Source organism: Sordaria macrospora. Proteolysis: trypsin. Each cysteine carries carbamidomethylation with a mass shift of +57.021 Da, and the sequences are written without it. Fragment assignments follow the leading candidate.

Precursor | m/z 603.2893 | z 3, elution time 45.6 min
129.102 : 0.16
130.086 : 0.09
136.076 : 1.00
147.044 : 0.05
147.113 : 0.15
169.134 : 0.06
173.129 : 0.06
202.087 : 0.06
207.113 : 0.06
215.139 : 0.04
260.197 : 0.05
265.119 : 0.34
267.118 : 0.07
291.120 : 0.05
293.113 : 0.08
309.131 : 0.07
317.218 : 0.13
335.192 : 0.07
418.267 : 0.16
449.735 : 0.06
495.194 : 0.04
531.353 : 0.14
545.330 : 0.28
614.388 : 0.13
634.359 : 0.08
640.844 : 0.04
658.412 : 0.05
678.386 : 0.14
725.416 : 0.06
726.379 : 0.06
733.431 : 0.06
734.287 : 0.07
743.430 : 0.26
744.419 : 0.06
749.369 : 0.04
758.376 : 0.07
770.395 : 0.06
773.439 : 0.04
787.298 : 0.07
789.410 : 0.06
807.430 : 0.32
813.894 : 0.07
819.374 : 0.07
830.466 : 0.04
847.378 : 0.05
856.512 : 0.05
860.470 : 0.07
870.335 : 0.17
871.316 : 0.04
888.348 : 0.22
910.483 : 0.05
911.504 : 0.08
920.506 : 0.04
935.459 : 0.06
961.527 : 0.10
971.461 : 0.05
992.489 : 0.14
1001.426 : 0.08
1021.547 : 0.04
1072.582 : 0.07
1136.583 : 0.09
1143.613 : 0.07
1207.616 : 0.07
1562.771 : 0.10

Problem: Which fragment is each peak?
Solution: y1 +K = 147.11, y2 +L = 260.20, y3 +G = 317.22, y4 +T = 418.27, y5 +L = 531.35, y6 +M(ox) = 678.39, y7 +E = 807.43, y8 +I = 920.51, y9 +T = 1021.55, y10 +D = 1136.58, y11 +A = 1207.62, y14^2 +GNH = 758.38, b2 +YE = 293.11, b7 = 787.30, b8 +T = 888.35, b9 +I = 1001.43, y1-H2O = 129.10, y1-NH3 = 130.09, y6-CH4SO = 614.39, y7-CH4SO = 743.43, y7-H2O = 789.41, y8-CH4SO = 856.51, y10-CH4SO = 1072.58, y14-CH4SO^2 = 726.38, y14-H2O^2 = 749.37, y15-H2O^2 = 813.89, b8-H2O = 870.34, b8-NH3 = 871.32, a2 = 265.12, TI internal = 215.14, GNH internal = 309.13, imm. Y = 136.08

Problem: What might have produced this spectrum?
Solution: YEGNHADTIEM(ox)LTGLK
Estimated confidence: confident, 99%
Likely co-fragmented peptide: GQTHM(ox)YITSDIPLTSK, charge 3, m/z 603.31; its peaks: y3 = 335.19, y5 = 545.33, y6 = 658.41, b6 = 734.29, y7 = 773.44, b7 = 847.38, y8 = 860.47